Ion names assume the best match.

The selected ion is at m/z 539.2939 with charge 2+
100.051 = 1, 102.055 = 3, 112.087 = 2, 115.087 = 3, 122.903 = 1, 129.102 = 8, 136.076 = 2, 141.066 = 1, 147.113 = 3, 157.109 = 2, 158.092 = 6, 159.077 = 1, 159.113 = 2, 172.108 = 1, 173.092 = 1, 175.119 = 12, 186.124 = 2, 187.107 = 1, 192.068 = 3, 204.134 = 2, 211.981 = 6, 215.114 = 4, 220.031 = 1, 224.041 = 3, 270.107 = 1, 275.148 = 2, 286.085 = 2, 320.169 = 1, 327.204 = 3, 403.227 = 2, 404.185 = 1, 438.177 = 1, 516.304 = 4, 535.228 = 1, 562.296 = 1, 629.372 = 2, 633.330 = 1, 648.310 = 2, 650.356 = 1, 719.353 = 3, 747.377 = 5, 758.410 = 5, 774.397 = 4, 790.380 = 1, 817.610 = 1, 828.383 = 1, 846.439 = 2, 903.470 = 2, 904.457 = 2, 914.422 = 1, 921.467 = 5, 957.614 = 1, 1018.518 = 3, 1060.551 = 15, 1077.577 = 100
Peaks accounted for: nothing assigned
Plausible peptides: no reliable match
Measured neutral mass: 1076.573 Da

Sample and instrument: This sample is of Bacillus subtilis subsp. subtilis str. 168 origin. Experimental condition: strain: 168. The digesting enzyme was trypsin. The experiment used Q Exactive as its mass spectrometer.